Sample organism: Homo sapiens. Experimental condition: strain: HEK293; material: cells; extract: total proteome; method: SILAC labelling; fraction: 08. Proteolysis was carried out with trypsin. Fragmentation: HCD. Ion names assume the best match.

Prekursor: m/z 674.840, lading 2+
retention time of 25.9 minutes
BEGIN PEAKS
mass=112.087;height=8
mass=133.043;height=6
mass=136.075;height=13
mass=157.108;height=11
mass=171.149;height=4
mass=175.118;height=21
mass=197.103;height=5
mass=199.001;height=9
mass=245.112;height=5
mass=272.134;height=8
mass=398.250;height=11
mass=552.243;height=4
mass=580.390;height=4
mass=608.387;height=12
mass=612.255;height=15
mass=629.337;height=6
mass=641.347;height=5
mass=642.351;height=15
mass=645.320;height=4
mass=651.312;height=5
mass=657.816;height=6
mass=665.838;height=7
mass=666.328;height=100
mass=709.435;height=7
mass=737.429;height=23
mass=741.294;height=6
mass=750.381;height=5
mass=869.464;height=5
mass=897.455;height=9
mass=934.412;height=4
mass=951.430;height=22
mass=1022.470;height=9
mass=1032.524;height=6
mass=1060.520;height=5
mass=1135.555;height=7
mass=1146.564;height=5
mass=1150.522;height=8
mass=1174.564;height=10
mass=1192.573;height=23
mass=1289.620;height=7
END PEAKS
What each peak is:
- y1, 175.12
- y4, 612.26
- y5, 741.29
- y7, 951.43
- y8, 1022.47
- y9, 1135.56
- y10, 1192.57
- b4, 398.25
- b6, 608.39
- b7, 737.43
- b8, 897.46
- b9, 1060.52
- b10, 1174.56
- y1-H2O, 157.11
- y2-NH3, 272.13
- y7-NH3, 934.41
- b2-NH3, 197.10
- a6, 580.39
- a7, 709.44
- a8, 869.46
- a9, 1032.52
- a10, 1146.56
- precursor-H2O^2, 665.84
- precursor-NH3^2, 666.33
- Imm-R-NH3, 112.09
- Imm-C(cam), 133.04
- Imm-Y, 136.08
Leading candidate: RGLAPIEC(cam)YNR - very strong
Formula: C57H93N19O17S | Bond coverage: 9 of 10 | From protein: Structural maintenance of chromosomes flexible hinge domain-containing protein 1 (SMCHD1, A6NHR9)